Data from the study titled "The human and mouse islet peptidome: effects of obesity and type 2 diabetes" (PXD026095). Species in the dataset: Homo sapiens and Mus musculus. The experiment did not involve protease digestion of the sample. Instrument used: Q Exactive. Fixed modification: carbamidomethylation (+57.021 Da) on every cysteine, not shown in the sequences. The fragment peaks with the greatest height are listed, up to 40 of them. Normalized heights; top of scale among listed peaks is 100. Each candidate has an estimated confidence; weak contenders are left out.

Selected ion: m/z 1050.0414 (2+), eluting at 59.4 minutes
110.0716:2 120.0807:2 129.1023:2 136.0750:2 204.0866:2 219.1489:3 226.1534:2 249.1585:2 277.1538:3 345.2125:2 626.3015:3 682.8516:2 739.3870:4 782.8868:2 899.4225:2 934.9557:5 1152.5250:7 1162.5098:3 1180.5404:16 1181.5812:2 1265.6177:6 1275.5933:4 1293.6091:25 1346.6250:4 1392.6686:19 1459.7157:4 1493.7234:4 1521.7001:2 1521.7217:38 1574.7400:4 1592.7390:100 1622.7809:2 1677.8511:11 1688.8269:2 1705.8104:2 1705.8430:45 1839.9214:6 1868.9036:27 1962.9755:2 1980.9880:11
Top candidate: FVNQHLCGSHLVEALYLV
ID confidence: confident, 99%
Alternatives: none close
Modified residues: only the fixed ones; Chemical formula: C96H147N25O26S; Precursor error: +0.6 ppm; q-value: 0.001; Neutral mass: 2098.068 Da; Order not fixed by the main ion series: F1-H5, G8-L11, A14-L15, L17-V18
Labelled peaks: imm(H) at 110.0716, imm(F) at 120.0807, imm(Y) at 136.0750, a2 at 219.1489, internal LY-28 at 249.1585, internal LY at 277.1538, b5 at 626.3015, b6 at 739.3870, b7 at 899.4225, b16^2 at 934.9557, b10-18 at 1162.5098, a11 at 1265.6177, b11-18 at 1275.5933, b11 at 1293.6091, b12 at 1392.6686, a13 at 1493.7234, b13 at 1521.7217, b14-18 at 1574.7400, a15 at 1677.8511, b15-17 at 1688.8269, b15 at 1705.8430, b16 at 1868.9036